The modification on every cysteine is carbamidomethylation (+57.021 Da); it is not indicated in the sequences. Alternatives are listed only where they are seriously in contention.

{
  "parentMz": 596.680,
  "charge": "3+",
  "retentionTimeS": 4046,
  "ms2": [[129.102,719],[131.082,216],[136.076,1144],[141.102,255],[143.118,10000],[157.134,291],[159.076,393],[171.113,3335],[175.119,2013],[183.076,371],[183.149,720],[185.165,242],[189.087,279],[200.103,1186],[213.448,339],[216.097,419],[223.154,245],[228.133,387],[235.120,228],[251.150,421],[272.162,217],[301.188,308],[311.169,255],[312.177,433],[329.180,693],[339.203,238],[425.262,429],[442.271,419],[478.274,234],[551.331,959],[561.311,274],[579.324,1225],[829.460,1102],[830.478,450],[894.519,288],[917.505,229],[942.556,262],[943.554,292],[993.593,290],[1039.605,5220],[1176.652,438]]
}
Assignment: AVTGGLLHPLGAYLLHR
Conf.: near certain
Could also be: -
PTMs: none | Molecular formula: C83H134N24O20 | Calculated mass: 1787.0206 Da | Intensity explained: 77% | Bond coverage: 10 of 16 | Order not shown by the fragments: A1-V2, G5-L7, G11-L14
Matched peaks: 143.12 [a_2] | 1039.61 [y_9] | 171.11 [b_2] | 175.12 [y_1] | 136.08 [imm Y] | 829.46 [y_7] | 329.18 [b_4] | 1176.65 [y_10] | 312.18 [y_2] | 425.26 [y_3] | 251.15 [LH internal] | 216.10 [TGG internal] | 159.08 [TG internal] | 228.13 [GGL internal] | 301.19 [a_4] | 943.55 [y_8 13C] | 894.52 [precursor++] | 942.56 [y_8] | 311.17 [b_4-H2O] | 223.15 [LH-CO internal] | 339.20 [PLGA internal] | 235.12 [HP internal] | 272.16 [b_3] | 131.08 [TG-CO internal]

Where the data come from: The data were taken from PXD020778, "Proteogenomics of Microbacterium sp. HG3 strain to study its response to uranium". Sample organism: Microbacterium sp. Conditions of this sample: strain: HG3. Cleavage enzyme: trypsin. Instrument used: Q Exactive HF.